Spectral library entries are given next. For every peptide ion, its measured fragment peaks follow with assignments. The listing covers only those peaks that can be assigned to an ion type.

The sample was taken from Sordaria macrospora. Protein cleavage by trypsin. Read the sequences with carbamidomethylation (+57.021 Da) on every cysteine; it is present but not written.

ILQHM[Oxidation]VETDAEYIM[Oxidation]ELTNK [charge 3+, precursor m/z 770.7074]
199.180	33	a(2)
261.156	21	y(2)
362.202	52	y(3)
475.287	24	y(4)
542.257	14	b(9)²⁺
604.326	28	y(5)
639.327	13	b(5)
687.361	27	y(6)-CH4SO
738.392	31	b(6)
751.364	100	y(6)
800.445	25	y(7)-CH4SO
836.380	27	y(14)²⁺
864.452	64	y(7)
867.434	36	b(7)
963.505	30	y(8)-CH4SO
1027.509	58	y(8)
1083.506	37	b(9)
1154.548	28	b(10)
1156.551	23	y(9)
1219.590	21	b(11)-CH4SO
1283.589	62	b(11)
1446.656	19	b(12)
P(correct): 99%

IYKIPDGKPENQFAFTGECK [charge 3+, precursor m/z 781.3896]
185.090	3	internal PD-CO
186.124	11	internal GK
213.087	6	internal PD
227.101	2	internal PE
242.186	4	internal KI
249.160	28	a(2)
270.108	10	internal PDG
277.154	13	b(2)
292.165	21	internal YK
301.150	6	internal DGK
307.143	20	y(2)
387.238	2	b(3)-H2O
398.205	25	internal PDGK
405.249	23	b(3)
493.204	13	y(4)
500.327	14	b(4)-H2O
518.334	67	b(4)
594.256	14	y(5)
624.300	3	internal PDGKPE
714.315	7	y(12)²⁺
741.326	23	y(6)
806.872	11	y(14)²⁺
812.363	20	y(7)
903.909	4	y(16)-H2O²⁺
912.913	56	y(16)²⁺
959.420	14	y(8)
969.450	9	y(17)²⁺
1070.473	2	y(9)-NH3
1087.486	4	y(9)
1201.520	9	y(10)
1427.628	100	y(12)
1612.758	5	y(14)
P(correct): 99%

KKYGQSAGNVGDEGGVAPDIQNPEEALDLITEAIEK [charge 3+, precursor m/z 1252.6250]
258.145	4	y(2)-H2O
276.155	4	y(2)
284.124	3	internal APD
326.171	5	internal PDI
356.145	3	internal PEE
389.239	5	y(3)
397.207	3	internal APDI
454.229	9	internal PDIQ
460.277	10	y(4)
568.274	15	internal PDIQN
589.322	4	y(5)
655.288	4	internal PEEALD
690.367	21	y(6)
763.409	4	b(7)
785.914	5	y(14)²⁺
803.452	10	y(7)
915.934	7	b(19)²⁺
934.477	5	b(9)
1031.563	21	y(9)
1033.542	14	b(10)
1105.071	5	y(20)²⁺
1144.647	18	y(10)
1205.590	17	b(12)
1215.683	25	y(11)
1334.629	10	b(13)
1344.719	9	y(12)
1448.682	5	b(15)
1547.746	29	b(16)
1570.827	100	y(14)
1601.745	6	b(17)-NH3
1618.774	97	b(17)
1684.851	22	y(15)
1795.898	6	y(16)-NH3
1796.875	5	b(35)-NH3²⁺
1812.924	7	y(16)
1943.937	18	b(20)
2071.996	17	b(21)
2138.086	24	y(19)
2186.050	37	b(22)
P(correct): 99%

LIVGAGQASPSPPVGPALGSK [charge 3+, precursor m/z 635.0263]
147.113	4	y(1)
157.097	7	internal VG
157.134	5	internal AL-CO
167.082	4	internal SP-H2O
169.134	4	internal PV-CO
185.093	4	internal SP
185.129	2	internal AL
197.129	3	internal PV
199.180	28	a(2)
227.175	23	b(2)
228.134	2	internal VGA
234.145	2	y(2)
257.125	3	internal AGQ
454.303	2	b(5)
572.340	7	y(6)
629.359	25	y(7)
639.380	4	b(7)
710.420	6	b(8)
728.424	7	y(8)
779.437	5	b(9)-H2O
797.459	2	b(9)
825.485	50	y(9)
922.534	100	y(10)
1009.573	4	y(11)
1088.598	2	y(12)-H2O
1106.620	11	y(12)
P(correct): 99%

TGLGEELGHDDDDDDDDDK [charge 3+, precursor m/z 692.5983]
147.113	42	y(1)
159.076	100	b(2)
171.113	22	internal GL
187.071	43	internal GE
195.087	14	internal GH
254.150	11	b(3)-H2O
262.140	98	y(2)
272.160	26	b(3)
316.114	37	internal GEE
377.166	38	y(3)
440.215	10	b(5)-H2O
492.193	52	y(4)
607.219	41	y(5)
688.721	24	y(12)²⁺
722.248	43	y(6)
837.266	33	y(7)
894.310	20	y(16)-NH3²⁺
902.819	53	y(16)²⁺
952.301	34	y(8)
1067.326	27	y(9)
1182.352	98	y(10)
1319.410	95	y(11)
1376.434	65	y(12)
1489.511	56	y(13)
1747.603	23	y(15)
1786.609	29	y(16)-H2O
P(correct): 99%